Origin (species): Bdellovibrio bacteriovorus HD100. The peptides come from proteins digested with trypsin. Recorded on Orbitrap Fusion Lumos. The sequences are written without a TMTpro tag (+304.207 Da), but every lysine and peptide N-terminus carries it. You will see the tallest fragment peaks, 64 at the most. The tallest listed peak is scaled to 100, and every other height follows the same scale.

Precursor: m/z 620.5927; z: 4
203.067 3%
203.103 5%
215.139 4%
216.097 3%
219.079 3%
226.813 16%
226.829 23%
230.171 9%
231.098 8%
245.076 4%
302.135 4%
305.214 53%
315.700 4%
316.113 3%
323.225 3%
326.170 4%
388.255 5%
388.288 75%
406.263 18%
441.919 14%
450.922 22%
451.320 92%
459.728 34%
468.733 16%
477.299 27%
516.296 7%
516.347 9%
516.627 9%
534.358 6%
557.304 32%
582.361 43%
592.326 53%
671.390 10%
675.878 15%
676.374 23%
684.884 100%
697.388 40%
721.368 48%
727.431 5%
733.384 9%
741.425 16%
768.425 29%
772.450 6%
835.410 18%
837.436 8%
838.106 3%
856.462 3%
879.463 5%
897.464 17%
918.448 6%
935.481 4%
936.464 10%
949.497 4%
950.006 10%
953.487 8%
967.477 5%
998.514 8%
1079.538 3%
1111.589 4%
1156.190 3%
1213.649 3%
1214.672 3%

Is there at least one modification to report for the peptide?
No.

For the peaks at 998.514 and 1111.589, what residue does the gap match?
Gap of 113.075 observed, consistent with residue mass 113.084 for leucine or isoleucine (L/I).

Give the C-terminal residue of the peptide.
The residue is lysine (K).

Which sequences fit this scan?
TADENTKLTEADMK (confident)

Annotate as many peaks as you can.
203.103 int TE-CO, 215.139 int LT, 216.097 int NT, 231.098 int TE, 245.076 int DE, 302.135 int TEA, 305.214 whole tag, 316.113 int ADE, 406.263 b1+, 451.320 y1+, 477.299 b2+, 516.347 int TK-H2O, 534.358 int TK, 582.361 y2+, 592.326 b3+, 675.878 b7-H2O++, 676.374 b7-NH3++, 684.884 b7++, 697.388 y3+, 721.368 b4+, 741.425 b8++, 768.425 y4+, 772.450 y8++, 835.410 b5+, 879.463 y5-H2O+, 897.464 y5+, 918.448 b6-H2O+, 936.464 b6+, 949.497 b12++, 998.514 y6+, 1111.589 y7+

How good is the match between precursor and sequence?
The expected m/z is 620.5937, making the error -1.6 ppm.